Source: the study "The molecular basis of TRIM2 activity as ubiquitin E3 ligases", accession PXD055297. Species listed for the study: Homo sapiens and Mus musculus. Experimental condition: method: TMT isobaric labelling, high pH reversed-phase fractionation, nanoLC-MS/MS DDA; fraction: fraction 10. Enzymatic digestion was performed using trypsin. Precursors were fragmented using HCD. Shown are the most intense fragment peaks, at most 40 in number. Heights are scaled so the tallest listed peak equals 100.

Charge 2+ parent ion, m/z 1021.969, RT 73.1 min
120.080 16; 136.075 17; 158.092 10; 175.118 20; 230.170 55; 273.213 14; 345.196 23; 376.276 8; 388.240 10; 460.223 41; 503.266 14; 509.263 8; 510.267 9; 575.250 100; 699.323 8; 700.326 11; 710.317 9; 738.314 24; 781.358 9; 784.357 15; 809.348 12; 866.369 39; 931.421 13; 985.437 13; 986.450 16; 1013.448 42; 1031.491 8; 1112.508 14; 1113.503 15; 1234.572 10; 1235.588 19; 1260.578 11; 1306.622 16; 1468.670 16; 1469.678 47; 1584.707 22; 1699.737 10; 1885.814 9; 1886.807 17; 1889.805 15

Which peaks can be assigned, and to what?
175.118: y1
784.357: y7
931.421: y8
1234.572: y11
1468.670: y13
345.196: b1
460.223: b2
575.250: b3
738.314: b4
809.348: b5
866.369: b6
1013.448: b7
1112.508: b8
158.092: y1-17
710.317: a4
781.358: a5
120.080: immonium F
136.075: immonium Y
230.170: whole tag
1113.503: b8 13C

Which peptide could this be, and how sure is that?
[TMT6plex]-DDDYAGFVFGYQSSSR (prob. 0.99)

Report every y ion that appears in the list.
y1, y7, y8, y11 and y13.

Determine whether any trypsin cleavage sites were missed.
No missed sites.

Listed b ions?
b1, b2, b3, b4, b5, b6, b7 and b8.